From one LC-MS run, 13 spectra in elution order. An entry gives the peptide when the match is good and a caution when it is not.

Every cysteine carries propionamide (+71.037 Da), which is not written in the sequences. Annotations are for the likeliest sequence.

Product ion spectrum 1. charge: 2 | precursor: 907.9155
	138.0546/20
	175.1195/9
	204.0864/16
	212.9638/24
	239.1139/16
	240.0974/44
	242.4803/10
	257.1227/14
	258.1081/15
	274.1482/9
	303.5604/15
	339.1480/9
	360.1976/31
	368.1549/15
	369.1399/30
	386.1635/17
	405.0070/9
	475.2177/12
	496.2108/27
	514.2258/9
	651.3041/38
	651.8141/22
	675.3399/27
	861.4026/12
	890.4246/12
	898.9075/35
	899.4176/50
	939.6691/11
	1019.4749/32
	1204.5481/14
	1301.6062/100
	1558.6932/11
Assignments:
  175.12 y1
  360.20 y3
  475.22 y4
  675.34 y6
  861.40 y8
  1019.47 y10
  1204.55 y12
  1301.61 y13
  651.30 y13^2
  1558.69 y15
  257.12 b2
  386.16 b3
  514.23 b4
  239.11 b2-H2O
  240.10 b2-NH3
  368.15 b3-H2O
  369.14 b3-NH3
  496.21 b4-H2O
  898.91 p-H2O^2
  258.11 internal QE
Top hit: QQEQPGQGTADTVN[Deamidated]GQR (confident)
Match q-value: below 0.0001
Species: Bos taurus
Residues the ladder does not order: G6-Q7, G8-T9, A10-D11, T12-V13, G15-Q16

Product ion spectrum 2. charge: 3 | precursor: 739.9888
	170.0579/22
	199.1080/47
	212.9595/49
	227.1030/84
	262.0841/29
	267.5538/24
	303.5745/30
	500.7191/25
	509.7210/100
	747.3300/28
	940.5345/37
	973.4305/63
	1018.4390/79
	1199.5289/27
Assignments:
  1018.44 y10
  509.72 y10^2
  747.33 b6
  973.43 b8
  1199.53 b10
  500.72 y10-H2O^2
  199.11 b2-NH3
  227.10 internal EP
  262.08 internal SC
Top hit: KSCVEEPEPEPEATEGDGDK at M+1 (tentative)

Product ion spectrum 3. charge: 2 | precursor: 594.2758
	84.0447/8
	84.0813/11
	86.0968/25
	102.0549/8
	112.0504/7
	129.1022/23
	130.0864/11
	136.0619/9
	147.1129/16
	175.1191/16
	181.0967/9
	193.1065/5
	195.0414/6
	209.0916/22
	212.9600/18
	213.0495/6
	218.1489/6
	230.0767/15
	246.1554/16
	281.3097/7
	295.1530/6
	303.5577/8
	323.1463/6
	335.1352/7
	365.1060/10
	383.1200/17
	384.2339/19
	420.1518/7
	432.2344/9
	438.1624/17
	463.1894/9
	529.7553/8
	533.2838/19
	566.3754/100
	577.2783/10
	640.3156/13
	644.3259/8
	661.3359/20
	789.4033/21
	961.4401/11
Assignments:
  175.12 y1
  246.16 y2
  432.23 y3
  533.28 y4
  661.34 y5
  789.40 y7
  961.44 y9
  529.76 y10^2
  209.09 b2-H2O
  438.16 b5-H2O
  102.05 a1
  230.08 internal GDG
  84.04 imm E-H2O
Top hit: EPGDGAQTWAR (confident)
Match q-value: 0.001
Species: Bos taurus
Peptide ends: one end was not made by the enzyme
Residues the ladder does not order: G3-D4, G5-A6

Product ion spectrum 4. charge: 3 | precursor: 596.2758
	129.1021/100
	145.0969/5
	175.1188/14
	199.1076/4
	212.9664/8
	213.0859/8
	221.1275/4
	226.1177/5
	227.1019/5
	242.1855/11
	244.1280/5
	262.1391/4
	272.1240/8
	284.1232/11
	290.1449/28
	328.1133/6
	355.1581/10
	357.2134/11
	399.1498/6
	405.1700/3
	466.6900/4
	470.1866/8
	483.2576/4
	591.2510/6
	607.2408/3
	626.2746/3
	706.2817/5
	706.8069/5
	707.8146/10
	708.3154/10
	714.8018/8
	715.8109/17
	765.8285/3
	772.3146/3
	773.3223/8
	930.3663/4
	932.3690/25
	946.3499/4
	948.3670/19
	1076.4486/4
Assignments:
  175.12 y1
  290.14 y2
  405.17 y3
  591.25 y4
  706.28 y5
  932.37 y7
  466.69 y7^2
  715.81 y12^2
  773.32 y13^2
  242.19 b2
  357.21 b3
  706.81 y12-H2O^2
Top hit: IKDP[Oxidation]DAAKPEDWDDR (doubtful); alternatively IKDPDAAKP[Oxidation]EDWDDR (doubtful)

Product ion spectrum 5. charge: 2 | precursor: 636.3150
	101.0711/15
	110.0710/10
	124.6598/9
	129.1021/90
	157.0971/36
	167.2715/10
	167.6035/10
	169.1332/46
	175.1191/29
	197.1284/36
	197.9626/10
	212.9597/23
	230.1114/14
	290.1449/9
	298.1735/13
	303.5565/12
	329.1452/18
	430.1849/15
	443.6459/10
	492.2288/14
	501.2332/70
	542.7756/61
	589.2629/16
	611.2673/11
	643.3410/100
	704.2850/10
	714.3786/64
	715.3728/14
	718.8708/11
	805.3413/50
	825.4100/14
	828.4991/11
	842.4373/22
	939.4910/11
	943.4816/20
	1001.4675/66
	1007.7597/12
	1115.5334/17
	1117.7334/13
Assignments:
  175.12 y1
  290.14 y2
  643.34 y5
  714.38 y6
  842.44 y7
  943.48 y8
  1115.53 y10
  157.10 b2
  329.15 b4
  825.41 y7-NH3
  129.10 a2
  230.11 internal TQ
  101.07 imm Q
Top hit: GVGDTQAPE[Methyl]IDR (fairly confident)
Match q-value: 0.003
Species: Bos taurus
Residues the ladder does not order: G1-V2, G3-D4, P8-I10

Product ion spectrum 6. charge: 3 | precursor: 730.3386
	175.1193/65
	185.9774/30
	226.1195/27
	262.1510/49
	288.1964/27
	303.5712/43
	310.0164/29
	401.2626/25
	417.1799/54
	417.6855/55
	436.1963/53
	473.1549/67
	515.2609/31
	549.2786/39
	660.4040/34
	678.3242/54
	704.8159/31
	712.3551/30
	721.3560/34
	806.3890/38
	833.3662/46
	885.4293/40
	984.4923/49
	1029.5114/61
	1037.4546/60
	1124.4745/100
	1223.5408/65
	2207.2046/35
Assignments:
  175.12 y1
  262.15 y2
  436.20 y3
  549.28 y4
  678.32 y5
  806.39 y6
  1037.45 y8
  1124.47 y9
  1223.54 y10
  833.37 b8-H2O
  417.18 internal EIC
Top hit: LCGSGFQSIVSGCQEICSR at M+2 (confident)
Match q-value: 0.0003
Species: Bos taurus
Residues the ladder does not order: L1-I9, G12-C13

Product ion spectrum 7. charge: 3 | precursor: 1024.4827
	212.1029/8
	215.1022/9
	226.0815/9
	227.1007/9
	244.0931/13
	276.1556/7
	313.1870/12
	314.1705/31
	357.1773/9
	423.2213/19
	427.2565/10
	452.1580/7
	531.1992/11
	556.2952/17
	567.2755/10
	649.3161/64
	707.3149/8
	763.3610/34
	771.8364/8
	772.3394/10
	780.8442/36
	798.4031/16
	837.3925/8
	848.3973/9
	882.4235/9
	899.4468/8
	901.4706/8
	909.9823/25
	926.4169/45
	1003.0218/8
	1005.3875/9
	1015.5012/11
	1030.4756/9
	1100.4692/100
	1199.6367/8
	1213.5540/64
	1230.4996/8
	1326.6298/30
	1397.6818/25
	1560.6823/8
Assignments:
  276.16 y2
  423.22 y3
  649.32 y5
  763.36 y6
  926.42 y7
  1100.47 y8
  1213.55 y9
  1326.63 y10
  1397.68 y11
  215.10 b2
  314.17 b3
  427.26 b4
  556.30 b5
  798.40 b7
  899.45 b8
  1030.48 b9
  1560.68 b14
  882.42 b8-NH3
  212.10 internal NP
  226.08 internal EN-H2O
  227.10 internal PE
  244.09 internal EN
  357.18 internal LEN
  452.16 internal CYN
Top hit: VDVLENQTMDTANELAILCYNPEFEK at M+1 (confident)
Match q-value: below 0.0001
Residues the ladder does not order: V1-D2, N6-Q7, D10-E14, P22-E23, E25-K26

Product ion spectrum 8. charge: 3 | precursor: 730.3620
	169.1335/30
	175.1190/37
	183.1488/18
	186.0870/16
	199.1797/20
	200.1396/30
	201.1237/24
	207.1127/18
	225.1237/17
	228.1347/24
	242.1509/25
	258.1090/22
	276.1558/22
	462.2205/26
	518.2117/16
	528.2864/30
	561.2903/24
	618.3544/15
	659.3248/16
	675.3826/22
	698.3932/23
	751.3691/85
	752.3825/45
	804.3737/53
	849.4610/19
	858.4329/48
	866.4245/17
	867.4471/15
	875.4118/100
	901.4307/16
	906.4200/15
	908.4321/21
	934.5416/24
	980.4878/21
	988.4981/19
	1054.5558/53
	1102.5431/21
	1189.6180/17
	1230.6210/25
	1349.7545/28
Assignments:
  858.43 y7
  1054.56 y9
  906.42 b8
  518.21 b5-H2O
Top hit: MGM[Oxidation]SIIEQLDPVSFSNYLK at M+1 (tentative); alternatively M[Oxidation]GMSIIEQLDPVSFSNYLK at M+1 (doubtful)

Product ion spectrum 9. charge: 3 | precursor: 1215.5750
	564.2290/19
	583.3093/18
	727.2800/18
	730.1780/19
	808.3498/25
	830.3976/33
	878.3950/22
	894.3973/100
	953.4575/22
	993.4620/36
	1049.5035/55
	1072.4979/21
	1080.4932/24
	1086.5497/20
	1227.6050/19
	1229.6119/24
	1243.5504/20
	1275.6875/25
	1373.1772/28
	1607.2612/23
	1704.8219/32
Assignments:
  894.40 y8
  993.46 y9
  1080.49 y10
  1243.55 y11
  564.23 b4
  808.35 b6
  1049.50 b9
  1275.69 b11
  1704.82 b15
  830.40 y8-CH4SO
Top hit: YREDLMAGIIIAGWDPQEGGQVYSVPM[Oxidation]GGMMVR at M+2 (doubtful); alternatively YREDLMAGIIIAGWDPQEGGQVYSVPMGGM[Oxidation]MVR at M+2 (doubtful); alternatively YREDLMAGIIIAGWDPQEGGQVYSVPMGGMM[Oxidation]VR at M+2 (doubtful); alternatively YREDLMAGIIIAGWDPQ[Deamidated]EGGQVYSVPM[Oxidation]GGMMVR at M+1 (doubtful)

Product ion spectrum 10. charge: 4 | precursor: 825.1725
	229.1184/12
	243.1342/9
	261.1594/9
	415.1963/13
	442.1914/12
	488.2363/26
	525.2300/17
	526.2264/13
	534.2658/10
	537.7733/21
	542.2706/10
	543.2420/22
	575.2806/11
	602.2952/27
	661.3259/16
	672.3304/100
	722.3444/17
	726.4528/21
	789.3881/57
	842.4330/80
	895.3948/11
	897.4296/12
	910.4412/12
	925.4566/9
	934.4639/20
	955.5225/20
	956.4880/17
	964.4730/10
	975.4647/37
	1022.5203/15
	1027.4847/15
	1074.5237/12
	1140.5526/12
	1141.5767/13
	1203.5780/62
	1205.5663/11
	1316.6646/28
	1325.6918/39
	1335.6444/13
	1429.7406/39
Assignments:
  575.28 y5
  672.33 y6
  842.43 y8
  955.52 y9
  1325.69 y12
  934.46 y17^2
  415.20 b3
  661.33 b5
  789.39 b6
  975.46 b7
  488.24 b7^2
  1074.52 b8
  537.77 b8^2
  1203.58 b9
  602.30 b9^2
  1316.66 b10
  1429.74 b11
  925.46 y17-H2O^2
  229.12 internal VE
  243.13 internal EL
  442.19 internal PDTQ
  526.23 internal PNNAE
  543.24 internal PDTQT
Top hit: REEFVQWVELLPDTQTPSWLGLPNNAEK at M+1 (fairly confident)
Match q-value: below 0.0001
Species: Bos taurus
Residues the ladder does not order: R1-E3, F4-V5, P12-T16, P17-W19, G21-L22, N24-K28

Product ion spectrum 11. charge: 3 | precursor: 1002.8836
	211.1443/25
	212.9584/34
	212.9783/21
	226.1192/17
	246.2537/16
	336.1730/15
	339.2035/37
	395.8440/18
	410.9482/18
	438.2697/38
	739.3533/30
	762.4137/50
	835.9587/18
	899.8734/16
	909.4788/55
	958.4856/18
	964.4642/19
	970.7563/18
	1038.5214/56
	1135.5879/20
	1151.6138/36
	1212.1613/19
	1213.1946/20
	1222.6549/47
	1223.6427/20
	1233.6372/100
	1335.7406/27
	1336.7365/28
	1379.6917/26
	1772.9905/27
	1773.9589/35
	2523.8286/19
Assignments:
  762.41 y6
  909.48 y7
  1038.52 y8
  1151.61 y9
  1222.65 y10
  1335.74 y11
  1772.99 y15
  1213.19 y22^2
  739.35 b7
  964.46 b9
  1233.64 b12
  835.96 b16^2
  211.14 internal PL
  226.12 internal PQ
  339.20 internal PQL
  438.27 internal VPLQ
  1336.74 y11 iso1
Top hit: HCVGLSAPQLGVPLQVLALEFPETLFR at M+1 (fairly confident)
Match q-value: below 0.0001
Species: Bos taurus
Residues the ladder does not order: H1-L5, S6-A7, P8-Q9, L10-V12, P13-V16, P22-R27

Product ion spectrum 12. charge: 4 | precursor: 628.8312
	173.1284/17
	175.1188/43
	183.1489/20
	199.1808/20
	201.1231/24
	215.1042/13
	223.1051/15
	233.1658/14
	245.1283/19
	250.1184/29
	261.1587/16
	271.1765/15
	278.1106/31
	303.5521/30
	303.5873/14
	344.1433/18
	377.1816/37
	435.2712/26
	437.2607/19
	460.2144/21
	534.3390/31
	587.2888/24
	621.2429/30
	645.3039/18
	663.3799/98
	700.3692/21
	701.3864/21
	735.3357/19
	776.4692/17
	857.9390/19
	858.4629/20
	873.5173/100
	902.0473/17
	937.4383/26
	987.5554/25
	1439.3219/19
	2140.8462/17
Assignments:
  175.12 y1
  435.27 y3
  534.34 y4
  663.38 y5
  776.47 y6
  873.52 y7
  437.26 y7^2
  987.56 y8
  278.11 b2
  377.18 b3
  621.24 b5
  271.18 y2-NH3
  701.39 y12-H2O^2
  250.12 a2
  173.13 internal LS-CO
  201.12 internal LS
  233.17 internal FL-CO
  245.13 internal PF
  261.16 internal FL
  344.14 internal VED
  460.21 internal PTFN
Top hit: NYVEDIPFLSPTFNPLEVFIR at M+2 (confident)
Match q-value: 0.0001
Species: Bos taurus
Residues the ladder does not order: N1-Y2, E4-D5, I6-F13, F19-I20

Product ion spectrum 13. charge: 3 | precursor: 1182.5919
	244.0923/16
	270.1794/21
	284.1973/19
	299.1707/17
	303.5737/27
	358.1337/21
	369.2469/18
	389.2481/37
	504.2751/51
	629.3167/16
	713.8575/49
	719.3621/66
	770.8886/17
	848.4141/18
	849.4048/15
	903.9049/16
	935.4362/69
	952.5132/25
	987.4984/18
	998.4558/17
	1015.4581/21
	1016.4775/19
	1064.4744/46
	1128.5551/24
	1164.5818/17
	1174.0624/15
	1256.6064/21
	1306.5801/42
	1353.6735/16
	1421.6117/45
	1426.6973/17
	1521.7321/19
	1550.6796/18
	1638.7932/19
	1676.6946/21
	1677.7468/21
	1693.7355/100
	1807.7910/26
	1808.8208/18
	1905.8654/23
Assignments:
  389.25 y3
  504.28 y4
  719.36 y6
  848.41 y7
  935.44 y8
  1064.47 y9
  1306.58 y11
  1421.61 y12
  1693.74 y15
  903.90 y16^2
  1905.87 y17
  358.13 b3
  1015.46 b9
  1128.56 b10
  1256.61 b11
  1426.70 b13
  1676.69 y15-NH3
  244.09 internal DQ
  270.18 internal GLV
  284.20 internal LGL
  299.17 internal QLG
  369.25 internal GLVV
Top hit: NDQDSLTQLLQLGLVVLGSQDNQESESQDTLR at M+2 (confident)
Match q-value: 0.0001
Species: Bos taurus
Residues the ladder does not order: N1-Q3, D4-L9, L12-G13, L14-V15, G18-Q20, N22-Q23, S27-Q28, T30-R32

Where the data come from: The material is from Bos taurus. The proteins were cleaved with trypsin. Analysis was carried out on Q Exactive HF.